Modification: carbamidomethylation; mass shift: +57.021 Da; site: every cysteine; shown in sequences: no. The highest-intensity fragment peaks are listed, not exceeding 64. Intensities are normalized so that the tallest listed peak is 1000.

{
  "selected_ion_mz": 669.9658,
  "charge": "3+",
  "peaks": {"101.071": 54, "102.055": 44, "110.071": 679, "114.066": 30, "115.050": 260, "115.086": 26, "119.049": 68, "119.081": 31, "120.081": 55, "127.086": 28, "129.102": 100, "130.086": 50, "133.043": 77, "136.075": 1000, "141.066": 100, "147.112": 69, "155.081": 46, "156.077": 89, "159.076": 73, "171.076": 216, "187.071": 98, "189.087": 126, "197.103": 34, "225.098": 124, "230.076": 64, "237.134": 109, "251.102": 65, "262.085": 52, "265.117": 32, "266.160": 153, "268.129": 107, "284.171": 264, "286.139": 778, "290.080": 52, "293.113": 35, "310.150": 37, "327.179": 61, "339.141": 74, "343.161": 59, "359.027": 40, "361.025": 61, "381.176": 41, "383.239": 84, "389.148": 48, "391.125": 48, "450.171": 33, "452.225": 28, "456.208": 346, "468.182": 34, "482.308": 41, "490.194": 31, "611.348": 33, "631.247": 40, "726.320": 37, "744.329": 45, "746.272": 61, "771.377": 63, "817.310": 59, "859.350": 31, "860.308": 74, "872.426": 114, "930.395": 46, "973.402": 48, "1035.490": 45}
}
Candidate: [Carbamyl]-ADYESHNLYTCEVVHK
How sure: fairly confident, 85%
Also possible: none
Modified residues: carbamylation on the N-terminus; Calculated monoisotopic mass: 2006.8792 Da; Mass error: -1.8 ppm; Intensity explained: 58%; Backbone bonds with an ion: 12 of 15; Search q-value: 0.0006; Neutral mass: 2006.876 Da
Fragment assignments: {"102.055": "E immonium", "110.071": "H immonium", "115.050": "b1", "129.102": "y1-H2O", "130.086": "y1-NH3", "133.043": "C(cam) immonium", "136.075": "Y immonium", "147.112": "y1", "197.103": "internal SH-CO", "225.098": "internal SH", "230.076": "b2", "237.134": "internal VH", "262.085": "internal TC", "265.117": "internal YT", "266.160": "y2-H2O", "284.171": "y2", "290.080": "internal CE", "293.113": "internal YE", "339.141": "internal SHN", "383.239": "y3", "389.148": "internal CEV", "391.125": "internal TCE", "452.225": "internal SHNL", "468.182": "internal ESHN", "482.308": "y4", "490.194": "internal TCEV", "611.348": "y5", "746.272": "b6", "771.377": "y6", "860.308": "b7", "872.426": "y7", "973.402": "b8", "1035.490": "y8"}

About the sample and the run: The sample is from Rattus norvegicus. Experimental condition: method: nanoLC-MS/MS, data-dependent acquisition, label-free. Proteins were cut into peptides with trypsin.